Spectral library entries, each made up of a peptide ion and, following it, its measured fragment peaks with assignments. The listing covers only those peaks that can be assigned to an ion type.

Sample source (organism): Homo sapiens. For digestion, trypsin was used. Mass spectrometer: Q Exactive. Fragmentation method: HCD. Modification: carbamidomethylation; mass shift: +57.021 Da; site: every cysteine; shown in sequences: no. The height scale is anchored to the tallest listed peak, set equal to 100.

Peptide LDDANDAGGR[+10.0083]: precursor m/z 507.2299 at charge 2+
185.128=26% = y1
201.124=28% = a2
229.118=33% = b2
299.170=21% = y3
301.117=6% = DAN internal
344.146=26% = b3
370.208=100% = y4
485.233=24% = y5
599.276=35% = y6
670.314=73% = y7
785.343=66% = y8
900.370=53% = y9
Probability correct: 99%

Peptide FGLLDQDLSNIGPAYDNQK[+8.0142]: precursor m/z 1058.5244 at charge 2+
101.071=8% = Q immonium
120.081=16% = F immonium
136.075=7% = Y immonium
137.116=6% = y1-H2O
155.127=7% = y1
171.113=6% = GL internal
199.180=5% = LL-CO internal
201.123=5% = LS internal
205.096=23% = b2
226.117=5% = GPA internal
227.174=4% = LL internal
229.118=7% = LD internal
243.109=5% = NQ internal
244.092=11% = DQ internal
266.158=7% = y2-NH3
283.184=5% = y2
284.195=5% = GLL internal
318.180=53% = b3
342.201=5% = LLD internal
357.176=9% = LDQ internal
359.118=14% = DQD internal
380.199=9% = y3-NH3
397.227=26% = y3
447.183=6% = PAYD internal
472.202=12% = LDQD internal
495.227=6% = y4-NH3
512.254=26% = y4
528.282=6% = b5-H2O
546.292=11% = b5
658.284=5% = y5-NH3
674.353=5% = b6
675.316=23% = y5
771.362=6% = b7-H2O
789.377=9% = b7
826.377=7% = y7-NH3
843.405=36% = y7
882.418=8% = y8-H2O
883.399=12% = y8-NH3
900.427=100% = y8
1013.511=18% = y9
1127.549=11% = y10
1199.586=5% = b11-NH3
1214.583=21% = y11
1216.611=6% = b11
1327.666=9% = y12
1442.701=7% = y13
Probability correct: 99%